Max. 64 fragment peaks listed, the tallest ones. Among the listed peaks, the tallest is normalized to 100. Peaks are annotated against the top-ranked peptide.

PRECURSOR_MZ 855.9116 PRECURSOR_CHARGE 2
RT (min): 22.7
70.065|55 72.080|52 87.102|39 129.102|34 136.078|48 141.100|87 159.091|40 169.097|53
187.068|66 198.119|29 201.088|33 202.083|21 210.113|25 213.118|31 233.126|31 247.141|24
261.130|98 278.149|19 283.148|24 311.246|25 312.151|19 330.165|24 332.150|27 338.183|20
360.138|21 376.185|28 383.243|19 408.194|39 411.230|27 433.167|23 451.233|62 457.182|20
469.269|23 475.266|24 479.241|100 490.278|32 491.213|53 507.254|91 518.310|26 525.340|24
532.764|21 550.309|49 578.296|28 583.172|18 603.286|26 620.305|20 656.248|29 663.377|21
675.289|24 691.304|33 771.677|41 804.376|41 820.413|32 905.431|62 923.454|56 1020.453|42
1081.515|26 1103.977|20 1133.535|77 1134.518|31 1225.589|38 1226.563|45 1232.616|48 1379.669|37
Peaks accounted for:
70.065	immonium P
72.080	immonium V
129.102	y(1)-H2O
136.078	immonium Y
141.100	a(2)
169.097	b(2)
330.165	int. IDT
376.185	y(3)
408.194	int. PYF
451.233	a(4)
479.241	b(4)
491.213	y(4)
550.309	a(5)
578.296	b(5)
691.304	y(6)
804.376	y(7)
820.413	y(14)(2+)
905.431	y(8)
1020.453	y(9)
1133.535	y(10)
1232.616	y(11)
1379.669	y(12)
Sequences that fit:
1. APYFVIDTIAEDDNK (confidence 99%)
Calculated mass: 1709.8148 Da | Precursor error: -3.6 ppm | Organism: Apis mellifera | Measured neutral mass: 1709.809 Da | Order not fixed by the main ion series: A10-E11, D13-K15

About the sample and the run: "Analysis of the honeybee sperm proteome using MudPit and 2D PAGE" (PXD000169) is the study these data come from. Biological source: Apis mellifera. Experimental condition: material: sperm; time: adult male, 2-3 weeks after emergence; method: MudPIT, strong cation exchange then C18, Agilent QTOF. The digestion used trypsin.